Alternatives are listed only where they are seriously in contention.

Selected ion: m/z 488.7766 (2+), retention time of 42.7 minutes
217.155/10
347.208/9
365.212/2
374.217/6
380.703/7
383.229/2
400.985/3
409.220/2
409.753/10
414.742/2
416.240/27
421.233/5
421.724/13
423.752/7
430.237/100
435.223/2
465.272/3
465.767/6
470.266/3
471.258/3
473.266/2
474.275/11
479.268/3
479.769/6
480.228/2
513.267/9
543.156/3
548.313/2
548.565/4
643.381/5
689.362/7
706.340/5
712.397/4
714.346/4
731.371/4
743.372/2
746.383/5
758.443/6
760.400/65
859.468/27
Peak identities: 217.155 -> y2+ +VV, 758.443 -> y7+, 347.208 -> b3+ +FAK, 689.362 -> b6+ +NDL, 760.400 -> b7+ +A, 380.703 -> b7++, 859.468 -> b8+ +V, 430.237 -> b8++, 743.372 -> b7-NH3+, 421.233 -> b8-H2O++, 421.724 -> b8-NH3++, 479.769 -> parent-H2O++, 471.258 -> internal-KNDL
Best match: FAKNDLAVV, probability 99%
Mods: none; Chemical formula: C45H73N11O13; Calculated monoisotopic mass: 975.5389 Da; Intensity explained: 65%; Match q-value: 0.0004; Protein's organism: Homo sapiens; Neutral mass: 975.539 Da

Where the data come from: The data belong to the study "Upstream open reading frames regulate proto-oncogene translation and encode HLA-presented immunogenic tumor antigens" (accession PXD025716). The sample was prepared from Homo sapiens. The sample: material: CD34-enriched hematopoietic progenitor cells from mobilized blood; clinical group: benign (no hematological malignancy); extract: HLA class I peptides (W6/32 immunoaffinity); method: nano-LC-MS/MS, Orbitrap Fusion Lumos, CID, positive. Protease digestion: not performed. Frag. method: CID.